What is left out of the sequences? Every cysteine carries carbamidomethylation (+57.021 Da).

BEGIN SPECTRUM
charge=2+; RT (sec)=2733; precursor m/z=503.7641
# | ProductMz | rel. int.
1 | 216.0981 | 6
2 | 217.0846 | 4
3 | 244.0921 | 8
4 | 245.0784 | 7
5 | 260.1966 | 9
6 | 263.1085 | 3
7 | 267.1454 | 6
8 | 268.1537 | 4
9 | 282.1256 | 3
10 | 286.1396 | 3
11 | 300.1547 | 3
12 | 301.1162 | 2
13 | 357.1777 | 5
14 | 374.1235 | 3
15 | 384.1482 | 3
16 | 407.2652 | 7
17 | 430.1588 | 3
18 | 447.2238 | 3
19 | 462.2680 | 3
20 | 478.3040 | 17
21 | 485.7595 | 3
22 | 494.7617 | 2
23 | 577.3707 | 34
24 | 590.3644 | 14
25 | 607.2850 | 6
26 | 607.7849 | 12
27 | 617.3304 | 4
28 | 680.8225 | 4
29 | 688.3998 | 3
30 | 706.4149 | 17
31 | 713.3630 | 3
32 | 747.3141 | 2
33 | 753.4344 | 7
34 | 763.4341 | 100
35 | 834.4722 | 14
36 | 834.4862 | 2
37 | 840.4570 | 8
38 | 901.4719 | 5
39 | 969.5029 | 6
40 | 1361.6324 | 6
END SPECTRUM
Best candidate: DGAGEVAFIK (very high)
PTMs: none; Molecular formula: C45H71N11O15; Calculated mass: 1005.5131 Da; Mass error: +0.5 ppm; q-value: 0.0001; Measured neutral mass: 1005.514 Da
Labelled peaks:
| m/z | ion |
|---|---|
| 763.4341 | y7 |
| 577.3707 | y5 |
| 706.4149 | y6 |
| 478.3040 | y4 |
| 834.4722 | y8 |
| 260.1966 | y2 |
| 244.0921 | b3 |
| 407.2652 | y3 |
| 216.0981 | a3 |
| 357.1777 | internal AGEV |
| 286.1396 | internal GEV |
| 300.1547 | internal EVA |
| 688.3998 | y6-H2O |
| 447.2238 | internal EVAF |
| 430.1588 | b5 |
| 494.7617 | precursor-H2O++ |
| 301.1162 | b4 |

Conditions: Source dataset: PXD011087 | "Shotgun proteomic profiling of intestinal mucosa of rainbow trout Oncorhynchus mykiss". Sample: Oncorhynchus mykiss. The sample: material: posterior intestinal mucosa; treatment: Yersinia ruckeri biotype 1 (CSF007-82) bath exposure; time: 3 days post exposure; extract: FASP tryptic digest. For digestion, trypsin was used. Instrument: TripleTOF 5600.